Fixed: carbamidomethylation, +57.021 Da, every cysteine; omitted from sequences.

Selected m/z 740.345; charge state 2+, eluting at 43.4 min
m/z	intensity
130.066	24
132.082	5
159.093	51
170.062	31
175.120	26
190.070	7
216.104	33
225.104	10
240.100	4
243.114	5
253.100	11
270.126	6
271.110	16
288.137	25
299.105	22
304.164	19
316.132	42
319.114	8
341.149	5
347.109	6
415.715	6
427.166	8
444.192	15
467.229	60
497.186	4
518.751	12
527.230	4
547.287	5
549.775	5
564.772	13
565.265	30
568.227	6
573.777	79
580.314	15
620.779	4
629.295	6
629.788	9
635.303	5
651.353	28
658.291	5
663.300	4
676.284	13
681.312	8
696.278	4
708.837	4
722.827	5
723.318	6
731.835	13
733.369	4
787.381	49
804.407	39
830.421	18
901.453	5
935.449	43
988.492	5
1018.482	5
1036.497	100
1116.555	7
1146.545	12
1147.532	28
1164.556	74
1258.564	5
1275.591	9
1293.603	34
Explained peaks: 175.120: y1+; 304.164: y2+; 467.229: y3+; 580.314: y4+; 651.353: y5+; 935.449: y7+; 1036.497: y8+; 518.751: y8++; 1164.556: y9+; 1293.603: y10+; 316.132: b2+; 444.192: b3+; 1018.482: y8-H2O+; 1146.545: y9-H2O+; 1147.532: y9-NH3+; 573.777: y9-H2O++; 1275.591: y10-H2O+; 427.166: b3-NH3+; 527.230: b4-H2O+; 288.137: a2+; 731.835: precursor-NH3++; 159.093: imm(W)
Proposed sequence: WEQTM(ox)HAIYER
Match probability: 60%
Other possibilities: WEQTMH(ox)AIYER [40%]
These differ only in where the modification sits.
Source protein: Malonyl-CoA-acyl carrier protein transacylase, mitochondrial (MCAT, Q8IVS2)
Residues: 326-336

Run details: The sample derives from Homo sapiens. The peptides come from proteins digested with trypsin. Fragmentation technique: HCD.